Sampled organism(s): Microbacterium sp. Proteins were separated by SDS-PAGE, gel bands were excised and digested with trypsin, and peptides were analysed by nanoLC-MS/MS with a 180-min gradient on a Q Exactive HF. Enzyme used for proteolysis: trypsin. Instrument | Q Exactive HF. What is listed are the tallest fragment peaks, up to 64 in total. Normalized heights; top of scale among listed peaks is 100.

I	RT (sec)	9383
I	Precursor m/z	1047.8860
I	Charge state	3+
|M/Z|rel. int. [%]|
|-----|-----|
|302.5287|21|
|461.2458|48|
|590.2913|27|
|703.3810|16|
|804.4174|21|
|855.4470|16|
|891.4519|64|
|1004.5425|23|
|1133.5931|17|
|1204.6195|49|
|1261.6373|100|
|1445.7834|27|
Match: TAEQSVAQAAQLVQAVTALGAELSTLEAQSR
Estimated confidence: 90%
Also possible: -
Mods: none
Calculated monoisotopic mass: 3140.6313 Da
Mass error: +1.5 ppm
Cleavages seen: 10 of 30
Neutral mass: 3140.636 Da
Residues the ladder does not order: T1-T17, A18-L19, A28-R31
Peak assignments: 461.25 (y4), 590.29 (y5), 703.38 (y6), 804.42 (y7), 891.45 (y8), 1004.54 (y9), 1133.59 (y10), 1204.62 (y11), 1261.64 (y12), 1445.78 (y14)